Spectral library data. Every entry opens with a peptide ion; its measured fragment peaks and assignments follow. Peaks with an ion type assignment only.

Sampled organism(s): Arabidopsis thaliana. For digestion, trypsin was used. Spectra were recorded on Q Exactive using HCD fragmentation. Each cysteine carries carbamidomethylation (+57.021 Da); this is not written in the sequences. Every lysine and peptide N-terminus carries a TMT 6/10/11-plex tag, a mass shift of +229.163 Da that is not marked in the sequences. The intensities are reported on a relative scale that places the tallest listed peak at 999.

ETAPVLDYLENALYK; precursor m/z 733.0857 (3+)
#1 [136.077, 999] <imm(Y)>
#2 [229.122, 79] <LD internal>
#3 [230.173, 393] <intact tag>
#4 [243.136, 71] <LE internal>
#5 [376.280, 647] <y1>
#6 [425.245, 108] <PVLD internal>
#7 [460.264, 114] <b2>
#8 [531.305, 448] <b3>
#9 [539.345, 572] <y2>
#10 [652.427, 271] <y3>
#11 [653.439, 181] <y3+i>
#12 [723.467, 104] <y4>
#13 [727.428, 409] <b5>
#14 [837.515, 67] <y5>
#15 [840.518, 74] <b6>
#16 [955.539, 450] <b7>
How sure: 99%